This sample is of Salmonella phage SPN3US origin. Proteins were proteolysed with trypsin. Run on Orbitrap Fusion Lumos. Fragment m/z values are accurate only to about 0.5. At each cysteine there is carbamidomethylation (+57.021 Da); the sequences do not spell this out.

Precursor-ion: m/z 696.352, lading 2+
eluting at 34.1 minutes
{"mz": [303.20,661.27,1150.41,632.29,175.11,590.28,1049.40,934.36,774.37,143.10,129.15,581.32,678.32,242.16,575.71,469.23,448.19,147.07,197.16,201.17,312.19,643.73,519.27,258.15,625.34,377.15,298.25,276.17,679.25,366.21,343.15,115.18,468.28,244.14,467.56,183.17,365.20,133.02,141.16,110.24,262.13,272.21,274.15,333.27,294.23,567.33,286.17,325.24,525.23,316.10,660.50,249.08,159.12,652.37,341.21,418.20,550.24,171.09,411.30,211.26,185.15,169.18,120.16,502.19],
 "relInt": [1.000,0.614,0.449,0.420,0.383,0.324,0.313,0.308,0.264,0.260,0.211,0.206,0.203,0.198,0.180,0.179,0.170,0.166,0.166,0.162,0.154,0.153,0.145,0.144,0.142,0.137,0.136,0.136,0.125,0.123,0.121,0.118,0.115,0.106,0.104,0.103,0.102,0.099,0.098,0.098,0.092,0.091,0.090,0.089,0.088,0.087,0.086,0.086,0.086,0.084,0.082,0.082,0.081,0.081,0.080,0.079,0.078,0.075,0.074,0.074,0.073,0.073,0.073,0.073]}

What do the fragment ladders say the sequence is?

From precursor m/z 696.352 and charge 2+, the neutral mass comes to 1390.689 Da.

With water plus a proton (19.018) as the starting point, the y ladder from the C-terminus reads:
y1 175.11: +156.09 = R
y2 303.20: +128.09 = K/Q
y3 418.20: +115.00 = D
y4 519.27: +101.07 = T
y5 590.28: +71.01 = A
y6 661.27: +70.99 = A
y7 774.37: +113.10 = L/I
y8 934.36: +159.99 = C(+57.02)
y9 1049.40: +115.04 = D
y10 1150.41: +101.01 = T
How far from the last y ion to MH+? 241.29 = a mass that would fit K/Q + L/I

b ladder from the N-terminus, baseline proton = 1.007:
b2 143.10: +142.09 = possibly A + A
b3 242.16: +99.06 = V
b4 343.15: +100.99 = T

Together the steps give <gap 142.09>VTDCLAATD(K/Q)R, with each open stretch written as its mass. L is written for L/I.

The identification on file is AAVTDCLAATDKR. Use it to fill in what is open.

Gap 142.09 -> AA (142.074)
Calculated mass 1390.687 Da; observed 1390.689 Da.

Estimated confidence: 0.99
Identified fragments: y1+ at 175.11, y2+ at 303.20, y3+ at 418.20, y4+ at 519.27, y5+ at 590.28, y6+ at 661.27, y7+ at 774.37, y8+ at 934.36, y9+ at 1049.40, y9++ at 525.23, y10+ at 1150.41, y10++ at 575.71, y11++ at 625.34, b2+ at 143.10, b3+ at 242.16, b4+ at 343.15, y2-NH3+ at 286.17, y4-NH3+ at 502.19, b4-H2O+ at 325.24, a2+ at 115.18